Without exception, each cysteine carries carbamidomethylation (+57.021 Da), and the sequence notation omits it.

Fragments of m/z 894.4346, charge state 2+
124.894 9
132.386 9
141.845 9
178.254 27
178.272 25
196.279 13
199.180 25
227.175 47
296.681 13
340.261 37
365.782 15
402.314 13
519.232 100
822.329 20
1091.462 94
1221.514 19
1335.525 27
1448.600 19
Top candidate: ILLLDEPTAGMDPCSR
Estimated probability: 0.90
Elemental formula: C75H126N20O26S2; Error: -2.6 ppm; Matched intensity: 71%; Bonds covered: 6 of 15; Protein match: Cholesterol transporter ABCA5 (Abca5, Q8K448); Taxon: Mus musculus; Residues the ladder does not order: D5-E6, P7-A9, G10-D12, P13-R16
Interpreted peaks: 199.180 a2; 227.175 b2; 340.261 b3; 519.232 y4; 822.329 y7; 1091.462 y10; 1335.525 y12; 1448.600 y13

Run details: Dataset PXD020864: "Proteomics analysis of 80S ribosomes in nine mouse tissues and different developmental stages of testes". The sample comes from Mus musculus. The sample: material: testis; time: adult; extract: 80S ribosome (monosome) proteins. Digestion of the proteins employed trypsin. Run on Orbitrap Fusion Lumos, fragmented with HCD.